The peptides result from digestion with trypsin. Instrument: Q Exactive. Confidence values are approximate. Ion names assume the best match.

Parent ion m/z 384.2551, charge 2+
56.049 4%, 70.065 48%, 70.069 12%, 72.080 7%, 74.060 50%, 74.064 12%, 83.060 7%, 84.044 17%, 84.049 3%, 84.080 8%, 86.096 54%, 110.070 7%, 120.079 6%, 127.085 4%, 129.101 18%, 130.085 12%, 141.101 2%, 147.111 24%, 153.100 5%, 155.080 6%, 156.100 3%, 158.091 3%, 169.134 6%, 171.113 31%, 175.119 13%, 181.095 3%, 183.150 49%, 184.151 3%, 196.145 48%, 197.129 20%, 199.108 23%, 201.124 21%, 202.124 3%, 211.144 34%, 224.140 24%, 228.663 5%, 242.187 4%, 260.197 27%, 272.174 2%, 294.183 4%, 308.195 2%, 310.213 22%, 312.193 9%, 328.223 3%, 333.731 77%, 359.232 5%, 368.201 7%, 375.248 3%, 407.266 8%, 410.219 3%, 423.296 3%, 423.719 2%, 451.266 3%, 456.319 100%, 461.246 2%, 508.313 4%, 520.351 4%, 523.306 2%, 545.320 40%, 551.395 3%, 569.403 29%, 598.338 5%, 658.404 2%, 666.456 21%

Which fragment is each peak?
70.065 immonium P | 72.080 immonium V | 74.060 a1+ | 84.080 immonium K-NH3 | 86.096 immonium L/I | 129.101 y1-H2O+ | 130.085 y1-NH3+ | 147.111 y1+ | 169.134 internal-PV-CO | 171.113 a2+ | 181.095 b2-H2O+ | 183.150 internal-PL-CO | 184.151 internal-PL-CO 13C | 197.129 internal-PV | 199.108 b2+ | 211.144 internal-PL | 228.663 y4++ | 242.187 y2-H2O+ | 260.197 y2+ | 294.183 b3-H2O+ | 308.195 internal-PLP | 310.213 internal-LPV | 312.193 b3+ | 333.731 y6++ | 375.248 precursor-H2O++ | 407.266 internal-PLPV | 423.296 internal-LPVL | 456.319 y4+ | 508.313 b5+ | 520.351 internal-PLPVL | 569.403 y5+ | 666.456 y6+

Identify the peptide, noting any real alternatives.
TPLPVLK
Certainty: 0.99